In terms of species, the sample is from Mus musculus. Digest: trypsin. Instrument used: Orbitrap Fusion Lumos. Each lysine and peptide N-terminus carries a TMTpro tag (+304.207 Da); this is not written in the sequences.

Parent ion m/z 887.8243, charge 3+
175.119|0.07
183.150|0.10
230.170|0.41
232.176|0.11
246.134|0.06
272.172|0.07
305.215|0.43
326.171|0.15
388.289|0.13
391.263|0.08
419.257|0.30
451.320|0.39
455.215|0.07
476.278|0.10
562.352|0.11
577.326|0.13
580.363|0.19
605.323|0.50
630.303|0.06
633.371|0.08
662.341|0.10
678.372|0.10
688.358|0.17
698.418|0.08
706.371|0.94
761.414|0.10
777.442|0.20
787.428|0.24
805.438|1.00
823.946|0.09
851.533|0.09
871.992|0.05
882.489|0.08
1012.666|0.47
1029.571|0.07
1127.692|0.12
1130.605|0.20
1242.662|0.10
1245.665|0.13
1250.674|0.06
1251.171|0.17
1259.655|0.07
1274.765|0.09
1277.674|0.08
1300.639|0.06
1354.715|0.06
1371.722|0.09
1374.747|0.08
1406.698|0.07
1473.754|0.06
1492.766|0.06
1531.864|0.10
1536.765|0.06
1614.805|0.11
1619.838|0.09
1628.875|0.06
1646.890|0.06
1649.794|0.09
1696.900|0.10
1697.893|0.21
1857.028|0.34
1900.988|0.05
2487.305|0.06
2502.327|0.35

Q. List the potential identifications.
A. NGETVPIDEQFDKEK
Certainty: near certain, 99%

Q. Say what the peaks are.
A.
b5 805.438
b4 706.371
b3 605.323
y3 1012.666
tag ion 305.215
y1 451.320
y10 1857.028
b1 419.257
b5-H2O 787.428
b8 1130.605
a5 777.442
y2 580.363
b4-H2O 688.358
int(PID) 326.171
a3 577.326
y4 1127.692
y2-H2O 562.352
b2 476.278
y7 1531.864
a4 678.372
y5 1274.765
b12 1649.794
y8^2 823.946
a1 391.263
int(PIDE) 455.215
b9 1259.655
y8 1646.890
y8-H2O 1628.875

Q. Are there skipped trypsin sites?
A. 1, namely after K13.

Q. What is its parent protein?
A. Kinesin-1 heavy chain (Kif5b, Q61768), residues 370 to 384.

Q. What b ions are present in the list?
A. b1, b2, b3, b4, b5, b8, b9 and b12.

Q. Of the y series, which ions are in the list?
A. y1, y2, y3, y4, y5, y7, y8 and y10.